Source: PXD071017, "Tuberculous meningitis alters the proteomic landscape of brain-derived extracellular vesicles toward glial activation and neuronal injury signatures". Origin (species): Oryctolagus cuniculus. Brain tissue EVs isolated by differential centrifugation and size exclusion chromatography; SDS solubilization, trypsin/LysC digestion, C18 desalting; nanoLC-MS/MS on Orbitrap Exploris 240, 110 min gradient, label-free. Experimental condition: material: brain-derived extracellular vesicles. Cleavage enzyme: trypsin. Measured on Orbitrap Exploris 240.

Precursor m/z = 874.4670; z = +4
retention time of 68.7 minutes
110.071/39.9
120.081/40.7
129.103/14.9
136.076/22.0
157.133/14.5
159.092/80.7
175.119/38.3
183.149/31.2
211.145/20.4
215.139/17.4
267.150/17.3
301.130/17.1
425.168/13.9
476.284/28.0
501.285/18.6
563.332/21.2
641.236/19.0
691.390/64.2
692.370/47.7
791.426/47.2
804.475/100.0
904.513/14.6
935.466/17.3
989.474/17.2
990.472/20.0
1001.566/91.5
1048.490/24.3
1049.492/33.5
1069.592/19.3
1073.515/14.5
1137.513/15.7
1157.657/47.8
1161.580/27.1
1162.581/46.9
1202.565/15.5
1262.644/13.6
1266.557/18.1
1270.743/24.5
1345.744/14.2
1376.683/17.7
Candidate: LIQHAQIPPDDSEIITNMAHLGVPIVTDSTLR [highly likely]
Molecular formula: C153H252N42O49S; Calculated monoisotopic mass: 3493.8239 Da; Cleavages seen: 10 of 31; Source protein: Syntaxin-binding protein 1 (STXBP1, G1TMP7); Organism: Oryctolagus cuniculus; Precursor neutral mass: 3493.839 Da; Order taken from the database: L1-A5, P8-H20, G22-V23, V26-D28, S29-L31
Peak assignments: immonium H at 110.071, y(1) at 175.119, int. IP-28 at 183.149, int. IP at 211.145, int. IT at 215.139, int. PPDD at 425.168, y(4) at 476.284, y(9)^2 at 501.285, b(5) at 563.332, b(6) at 691.390, y(7) at 791.426, b(7) at 804.475, y(8) at 904.513, y(9) at 1001.566, y(11) at 1157.657, y(12) at 1270.743